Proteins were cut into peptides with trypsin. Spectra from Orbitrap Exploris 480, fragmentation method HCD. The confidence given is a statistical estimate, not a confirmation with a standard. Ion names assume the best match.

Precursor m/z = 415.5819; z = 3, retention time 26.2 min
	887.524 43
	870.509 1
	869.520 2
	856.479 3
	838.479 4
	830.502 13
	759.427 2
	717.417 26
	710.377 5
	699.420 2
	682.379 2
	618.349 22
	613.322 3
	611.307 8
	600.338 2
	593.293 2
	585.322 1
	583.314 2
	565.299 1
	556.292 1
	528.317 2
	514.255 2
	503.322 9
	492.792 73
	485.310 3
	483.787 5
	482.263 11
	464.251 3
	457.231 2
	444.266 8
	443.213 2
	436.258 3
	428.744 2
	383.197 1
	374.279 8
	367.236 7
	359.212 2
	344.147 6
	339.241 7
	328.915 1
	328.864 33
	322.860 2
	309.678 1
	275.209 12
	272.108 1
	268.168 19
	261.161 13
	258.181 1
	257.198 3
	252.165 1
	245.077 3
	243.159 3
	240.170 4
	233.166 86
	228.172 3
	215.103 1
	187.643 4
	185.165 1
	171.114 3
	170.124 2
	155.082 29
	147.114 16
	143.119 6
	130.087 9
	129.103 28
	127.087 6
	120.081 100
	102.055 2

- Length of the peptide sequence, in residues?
  Peptide length = 11 residues.

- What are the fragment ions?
  y1 +K 147.114 | y2 +K 275.209 | y3 +V 374.279 | y3^2 187.643 | y4 +E 503.322 | y4^2 252.165 | y5 +D 618.349 | y5^2 309.678 | y6 +V 717.417 | y6^2 359.212 | y7 +L 830.502 | y8 +G 887.524 | y8^2 444.266 | y9^2 +P 492.792 | y9^3 328.864 | b2 +FL 261.161 | b5 +PGL 528.317 | y1-H2O 129.103 | y1-NH3 130.087 | y2-H2O 257.198 | y2-NH3 258.181 | y4-H2O 485.310 | y4-H2O^2 243.159 | y5-H2O 600.338 | y8-H2O 869.520 | y9-H2O^2 483.787 | a2 233.166 | PG-CO internal 127.087 | GL-CO internal 143.119 | PG internal 155.082 | GL internal 171.114 | VD internal 215.103 | VK internal 228.172 | DE internal 245.077 | LPG internal 268.168 | VDE internal 344.147 | PGLV internal 367.236 | VDEV internal 443.213 | LVDE internal 457.231 | PGLVD internal 482.263 | PGLVDE internal 611.307 | Imm-E 102.055 | Imm-F 120.081

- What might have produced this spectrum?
  FLPGLVDEVKK (prob. 99%)